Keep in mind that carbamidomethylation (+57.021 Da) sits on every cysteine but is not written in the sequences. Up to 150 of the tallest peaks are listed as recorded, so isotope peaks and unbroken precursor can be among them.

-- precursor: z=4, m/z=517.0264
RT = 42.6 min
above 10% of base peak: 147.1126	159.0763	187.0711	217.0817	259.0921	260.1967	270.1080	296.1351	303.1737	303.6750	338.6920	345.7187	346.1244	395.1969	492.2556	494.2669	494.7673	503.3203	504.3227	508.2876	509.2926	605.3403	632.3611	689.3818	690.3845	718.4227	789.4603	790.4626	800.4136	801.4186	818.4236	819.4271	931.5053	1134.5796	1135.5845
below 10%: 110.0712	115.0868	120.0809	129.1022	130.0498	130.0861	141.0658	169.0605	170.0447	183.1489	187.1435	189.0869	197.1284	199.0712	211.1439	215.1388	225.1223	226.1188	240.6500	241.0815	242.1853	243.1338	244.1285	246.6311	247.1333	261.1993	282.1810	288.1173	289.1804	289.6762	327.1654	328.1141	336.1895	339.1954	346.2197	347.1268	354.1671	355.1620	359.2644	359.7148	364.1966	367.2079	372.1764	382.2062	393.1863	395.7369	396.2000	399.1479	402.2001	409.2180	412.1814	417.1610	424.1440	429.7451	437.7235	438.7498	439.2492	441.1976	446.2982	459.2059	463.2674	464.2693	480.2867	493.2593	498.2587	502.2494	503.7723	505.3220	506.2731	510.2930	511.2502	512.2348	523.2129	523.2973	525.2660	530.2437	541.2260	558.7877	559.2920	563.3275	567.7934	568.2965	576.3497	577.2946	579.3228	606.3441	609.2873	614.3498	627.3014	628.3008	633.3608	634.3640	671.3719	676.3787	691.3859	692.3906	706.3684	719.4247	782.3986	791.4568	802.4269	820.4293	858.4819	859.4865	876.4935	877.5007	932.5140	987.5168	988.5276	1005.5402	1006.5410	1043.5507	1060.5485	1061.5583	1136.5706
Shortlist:
* GTHVLPIASEELEGEGSVLK - 0.99
PTMs: none; Calculated mass: 2064.0739 Da; Precursor mass error: +1.3 ppm; Intensity explained: 79%; Organism: Homo sapiens; Neutral mass: 2064.076 Da
What each peak is: 110.07 Imm-H, 129.10 y_1-H2O, 130.09 y_1-NH3, 141.07 b_2-H2O, 147.11 y_1, 159.08 b_2, 169.06 int. EG-H2O, 183.15 int. LP-CO, 187.07 int. EG, 189.09 int. SE-CO, 199.07 int. SE-H2O, 211.14 int. LP, 215.14 y_4-NH3++, 217.08 int. SE, 225.12 int. EL-H2O, 226.12 int. GSV-H2O, 241.08 int. EE-H2O, 242.19 y_2-H2O, 243.13 int. EL, 244.13 int. GSV, 259.09 int. EE, 260.20 y_2, 261.20 y_2 13C, 270.11 int. ASE-H2O, 282.18 int. PIA, 288.12 int. ASE, 296.14 b_3, 303.17 b_6++, 303.68 b_6++ 13C, 328.11 int. SEE-H2O, 336.19 y_7-H2O++, 346.12 int. SEE, 347.13 int. SEE 13C, 354.17 int. EEL-H2O, 359.26 y_3, 359.71 b_7++, 372.18 int. EEL, 417.16 int. ASEE, 429.75 b_9-H2O++, 438.75 b_9++, 439.25 b_9++ 13C, 446.30 y_4, 459.21 int. SEEL, 494.27 b_10-H2O++, 494.77 b_10-H2O++ 13C, 498.26 int. PIASE, 503.32 y_5, 504.32 y_5 13C, 505.32 y_5 13C2, 508.29 b_5, 509.29 b_5 13C, 510.29 b_5 13C2, 558.79 b_11-H2O++, 559.29 b_11-H2O++ 13C, 567.79 b_11++, 568.30 b_11++ 13C, 605.34 b_6, 606.34 b_6 13C, 614.35 y_6-H2O, 627.30 int. PIASEE, 628.30 int. PIASEE 13C, 632.36 y_6, 633.36 y_6 13C, 634.36 y_6 13C2, 671.37 y_7-H2O, 689.38 y_7, 690.38 y_7 13C, 691.39 y_7 13C2, 692.39 y_7 13C3, 718.42 b_7, 719.42 b_7 13C, 789.46 b_8, 790.46 b_8 13C, 800.41 y_8-H2O, 801.42 y_8-H2O 13C, 802.43 y_8-H2O 13C2, 818.42 y_8, 819.43 y_8 13C, 820.43 y_8 13C2, 858.48 b_9-H2O, 859.49 b_9-H2O 13C, 876.49 b_9, 877.50 b_9 13C, 931.51 y_9, 932.51 y_9 13C, 987.52 b_10-H2O, 988.53 b_10-H2O 13C, 1005.54 b_10, 1006.54 b_10 13C, 1060.55 y_10, 1061.56 y_10 13C, 1134.58 b_11, 1135.58 b_11 13C

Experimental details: The material is from Homo sapiens. The digest was prepared with trypsin. Acquired with HCD fragmentation.